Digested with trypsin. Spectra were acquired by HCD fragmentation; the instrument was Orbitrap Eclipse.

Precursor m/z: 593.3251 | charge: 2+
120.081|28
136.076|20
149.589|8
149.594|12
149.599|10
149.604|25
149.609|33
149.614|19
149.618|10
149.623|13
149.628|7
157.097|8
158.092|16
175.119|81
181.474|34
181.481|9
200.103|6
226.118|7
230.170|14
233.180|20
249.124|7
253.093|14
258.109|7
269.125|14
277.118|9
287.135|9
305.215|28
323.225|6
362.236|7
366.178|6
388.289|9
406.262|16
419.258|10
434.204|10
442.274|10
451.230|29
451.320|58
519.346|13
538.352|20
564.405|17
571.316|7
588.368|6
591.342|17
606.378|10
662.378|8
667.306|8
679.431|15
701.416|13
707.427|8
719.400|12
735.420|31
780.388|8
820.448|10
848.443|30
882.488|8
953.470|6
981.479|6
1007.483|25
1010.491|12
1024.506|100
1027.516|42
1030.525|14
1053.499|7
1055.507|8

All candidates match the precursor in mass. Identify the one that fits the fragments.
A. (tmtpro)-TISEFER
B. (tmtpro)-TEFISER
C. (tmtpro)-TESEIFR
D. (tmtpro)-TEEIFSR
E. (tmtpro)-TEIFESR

A - (tmtpro)-TISEFER. Matched b and y fragment ions: 9 for A, 4 for B, 3 for C, 3 for D and 3 for E.

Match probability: 0.99
Matched peaks: 120.08 immonium F, 158.09 y1-NH3, 175.12 y1, 287.14 y2-NH3, 305.22 intact tag, 406.26 b1, 434.20 y3-NH3, 451.23 y3, 519.35 b2, 588.37 b3-H2O, 606.38 b3, 667.31 y5, 707.43 a4, 735.42 b4, 780.39 y6, 882.49 b5